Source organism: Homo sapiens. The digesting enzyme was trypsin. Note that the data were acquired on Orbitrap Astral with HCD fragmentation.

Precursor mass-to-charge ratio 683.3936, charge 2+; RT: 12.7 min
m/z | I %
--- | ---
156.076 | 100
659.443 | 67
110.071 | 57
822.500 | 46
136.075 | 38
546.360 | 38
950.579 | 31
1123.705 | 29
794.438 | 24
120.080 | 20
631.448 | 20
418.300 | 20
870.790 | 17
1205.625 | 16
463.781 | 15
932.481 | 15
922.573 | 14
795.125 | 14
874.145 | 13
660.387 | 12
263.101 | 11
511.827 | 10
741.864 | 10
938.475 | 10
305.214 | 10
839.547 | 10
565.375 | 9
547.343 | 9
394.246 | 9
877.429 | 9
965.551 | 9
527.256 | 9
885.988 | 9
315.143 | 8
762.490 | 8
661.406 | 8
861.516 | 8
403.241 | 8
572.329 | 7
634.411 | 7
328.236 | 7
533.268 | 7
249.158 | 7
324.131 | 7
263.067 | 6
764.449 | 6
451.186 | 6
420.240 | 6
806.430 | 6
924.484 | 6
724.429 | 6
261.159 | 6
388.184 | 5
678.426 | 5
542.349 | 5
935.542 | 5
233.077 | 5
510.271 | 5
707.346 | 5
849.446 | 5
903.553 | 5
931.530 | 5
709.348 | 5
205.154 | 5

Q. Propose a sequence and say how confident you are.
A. [+304.2071]-LQLYQLFH
P(correct): 95%

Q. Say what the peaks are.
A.
m/z 156.076: y1
m/z 659.443: b3
m/z 110.071: imm H
m/z 822.500: b4
m/z 136.075: imm Y
m/z 546.360: b2
m/z 950.579: b5
m/z 120.080: imm F
m/z 631.448: a3
m/z 418.300: b1
m/z 922.573: a5
m/z 305.214: tag ion
m/z 527.256: y4-NH3
m/z 261.159: LF internal
m/z 707.346: y5

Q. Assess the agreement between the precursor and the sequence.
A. Error in ppm: -3.7 (calculated m/z 683.3961).

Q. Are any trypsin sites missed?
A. Missed cleavages: none.

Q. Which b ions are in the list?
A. b1, b2, b3, b4 and b5.